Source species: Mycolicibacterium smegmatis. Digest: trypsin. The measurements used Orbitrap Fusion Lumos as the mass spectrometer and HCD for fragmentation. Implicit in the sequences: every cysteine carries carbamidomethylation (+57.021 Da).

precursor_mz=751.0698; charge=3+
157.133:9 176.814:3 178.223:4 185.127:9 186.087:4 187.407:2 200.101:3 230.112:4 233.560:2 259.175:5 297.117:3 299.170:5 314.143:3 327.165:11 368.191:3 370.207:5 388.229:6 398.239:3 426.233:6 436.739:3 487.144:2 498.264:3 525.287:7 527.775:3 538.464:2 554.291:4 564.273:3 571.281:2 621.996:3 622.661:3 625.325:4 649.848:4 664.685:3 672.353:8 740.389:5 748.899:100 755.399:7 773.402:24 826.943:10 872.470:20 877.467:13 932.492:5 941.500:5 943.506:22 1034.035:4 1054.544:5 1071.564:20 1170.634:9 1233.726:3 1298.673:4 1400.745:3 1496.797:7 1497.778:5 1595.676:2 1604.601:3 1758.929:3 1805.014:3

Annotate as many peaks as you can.
748.899 y15^2, 773.402 y7, 943.506 y9, 1071.564 y10, 872.470 y8, 877.467 y18^2, 327.165 PTGA internal, 826.943 y17^2, 1170.634 y11, 157.133 a2, 185.127 b2, 672.353 y6, 525.287 y5, 1496.797 y15, 755.399 b8, 426.233 PTGAV internal, 388.229 y4, 932.492 b19^2, 299.170 LGQ internal, 740.389 y15-NH3^2, 370.207 b4, 941.500 y19^2, 1054.544 y10-NH3, 186.087 GQ internal, 1034.035 y21^2, 554.291 PTGAVQ internal, 649.848 y13^2, 230.112 QT internal, 436.739 y8^2, 498.264 b5, 398.239 VQAV internal, 527.775 y10-NH3^2, 200.101 QA internal, 314.143 GQQ internal

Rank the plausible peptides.
ALGQQTGVPTGAVQAVTFHAAAR (confident)

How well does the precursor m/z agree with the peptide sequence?
A theoretical m/z of 751.0696 puts the error at +0.3 ppm.

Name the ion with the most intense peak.
The m/z 748.899 peak is y15^2, meaning the last 15 residues (PTGAVQAVTFHAAAR), charge 2+.

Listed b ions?
b2, b4, b5, b8 and b19.

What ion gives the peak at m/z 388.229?
It is y4 at m/z 388.229: the last 4 residues (AAAR), charge 1+.